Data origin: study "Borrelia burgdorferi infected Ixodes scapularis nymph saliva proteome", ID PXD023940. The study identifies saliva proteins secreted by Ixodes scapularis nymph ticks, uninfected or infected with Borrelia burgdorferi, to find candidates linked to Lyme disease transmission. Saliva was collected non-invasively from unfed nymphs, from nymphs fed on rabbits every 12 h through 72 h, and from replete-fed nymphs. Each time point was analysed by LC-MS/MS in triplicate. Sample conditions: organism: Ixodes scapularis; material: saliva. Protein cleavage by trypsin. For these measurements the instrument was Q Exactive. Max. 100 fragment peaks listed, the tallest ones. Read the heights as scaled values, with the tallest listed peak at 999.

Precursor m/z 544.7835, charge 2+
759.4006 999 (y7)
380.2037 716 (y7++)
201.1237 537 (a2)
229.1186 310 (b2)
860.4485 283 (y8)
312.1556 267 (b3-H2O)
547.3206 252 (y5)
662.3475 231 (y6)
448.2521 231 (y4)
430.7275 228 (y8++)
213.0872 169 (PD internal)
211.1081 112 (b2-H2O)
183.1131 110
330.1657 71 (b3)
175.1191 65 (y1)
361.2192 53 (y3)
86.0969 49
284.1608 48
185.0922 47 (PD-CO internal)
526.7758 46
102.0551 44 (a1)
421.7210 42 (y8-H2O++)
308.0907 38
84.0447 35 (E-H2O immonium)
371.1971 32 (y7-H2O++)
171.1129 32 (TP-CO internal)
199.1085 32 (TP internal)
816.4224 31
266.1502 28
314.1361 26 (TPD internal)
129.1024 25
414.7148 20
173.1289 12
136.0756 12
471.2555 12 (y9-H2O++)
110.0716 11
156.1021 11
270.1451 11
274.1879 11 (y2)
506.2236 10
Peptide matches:
#1 EVTPDVSSVR (99%)
Mods: none
Elemental formula: C45H77N13O18
Share of listed intensity explained: 91%
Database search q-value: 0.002
Neutral mass: 1087.552 Da
Specificity: one end was not made by the enzyme
Order taken from the database: E1-V2